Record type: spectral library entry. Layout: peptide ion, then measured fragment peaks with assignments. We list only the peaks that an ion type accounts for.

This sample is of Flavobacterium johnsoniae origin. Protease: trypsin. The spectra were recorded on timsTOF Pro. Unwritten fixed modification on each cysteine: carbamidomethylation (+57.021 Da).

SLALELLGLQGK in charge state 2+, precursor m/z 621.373
272.159, 21 b(3)
299.171, 23 int(GLQ)
314.179, 12 y(3)-H2O
356.195, 14 int(GLQG)
397.279, 14 int(LLGL)
428.255, 15 y(4)-NH3
445.276, 26 y(4)
502.296, 94 y(5)
512.306, 19 y(10)-H2O^2
514.293, 12 b(5)
615.384, 100 y(6)
627.363, 46 b(6)
728.458, 63 y(7)
839.498, 21 y(8)-H2O
857.510, 70 y(8)
1041.633, 70 y(10)
Conf.: 99%